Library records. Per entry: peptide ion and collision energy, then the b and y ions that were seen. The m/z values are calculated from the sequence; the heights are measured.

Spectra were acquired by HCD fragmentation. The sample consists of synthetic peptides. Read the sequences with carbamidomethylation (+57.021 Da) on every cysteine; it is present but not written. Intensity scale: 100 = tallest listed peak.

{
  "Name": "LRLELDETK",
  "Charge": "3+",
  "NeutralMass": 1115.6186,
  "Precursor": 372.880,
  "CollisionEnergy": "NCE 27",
  "mz": [135.60, 147.11, 189.11, 192.14, 246.62, 248.16, 256.66, 270.19, 303.16, 313.21, 370.72, 377.20, 383.28, 424.22, 492.23, 502.27, 512.32, 605.31, 625.40, 734.36, 740.43, 847.44, 869.47],
  "intensity": [1, 16, 1, 1, 3, 42, 10, 31, 3, 1, 1, 13, 19, 1, 68, 14, 100, 20, 7, 2, 4, 1, 1],
  "label": ["b2(2+)", "y1", "y3(2+)", "b3(2+)", "y4(2+)", "y2", "b4(2+)", "b2", "y5(2+)", "b5(2+)", "b6(2+)", "y3", "b3", "y7(2+)", "y4", "y8(2+)", "b4", "y5", "b5", "y6", "b6", "y7", "b7"]
}

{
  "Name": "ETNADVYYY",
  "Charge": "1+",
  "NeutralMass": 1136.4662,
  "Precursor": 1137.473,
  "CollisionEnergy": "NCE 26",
  "mz": [182.08, 231.10, 345.14, 345.14, 416.18, 508.21, 531.20, 607.28, 630.27, 722.30, 793.34, 793.34, 956.40],
  "intensity": [1, 2, 25, 25, 14, 11, 64, 3, 100, 2, 71, 71, 37],
  "label": ["y1", "b2", "b3", "y2", "b4", "y3", "b5", "y4", "b6", "y5", "b7", "y6", "b8"]
}

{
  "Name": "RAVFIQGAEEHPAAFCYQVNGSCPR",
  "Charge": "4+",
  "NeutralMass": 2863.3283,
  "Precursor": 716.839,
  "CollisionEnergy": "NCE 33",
  "mz": [175.12, 272.17, 386.73, 432.20, 474.28, 519.23, 576.26, 587.37, 619.82, 668.34, 690.30, 703.86, 715.42, 739.38, 789.37, 812.92, 892.93, 897.41, 917.43, 974.46, 1038.49, 1080.49, 1101.57, 1238.63],
  "intensity": [21, 15, 7, 13, 16, 18, 48, 10, 27, 12, 100, 44, 8, 82, 58, 67, 63, 6, 22, 24, 12, 7, 16, 39],
  "label": ["y1", "y2", "b7(2+)", "y3", "b4", "y4", "y5", "b5", "b11(2+)", "b12(2+)", "y6", "b13(2+)", "b6", "b14(2+)", "y7", "b15(2+)", "b16(2+)", "b24(3+)", "y8", "b17(2+)", "b18(2+)", "y9", "b10", "b11"]
}

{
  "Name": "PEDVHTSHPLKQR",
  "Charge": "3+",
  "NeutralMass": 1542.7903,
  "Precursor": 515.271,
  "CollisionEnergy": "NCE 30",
  "mz": [175.12, 227.10, 321.21, 342.13, 389.74, 431.27, 433.25, 452.20, 483.78, 544.36, 552.31, 578.26, 601.84, 641.41, 659.35, 723.88, 766.34, 778.47, 865.50, 903.40, 966.55],
  "intensity": [6, 24, 74, 30, 6, 28, 6, 10, 9, 8, 45, 8, 26, 100, 93, 77, 8, 6, 7, 7, 10],
  "label": ["y1", "b2", "y5(2+)", "b3", "y6(2+)", "y3", "y7(2+)", "b8(2+)", "y8(2+)", "y4", "y9(2+)", "b5", "y10(2+)", "y5", "y11(2+)", "y12(2+)", "b7", "y6", "y7", "b8", "y8"]
}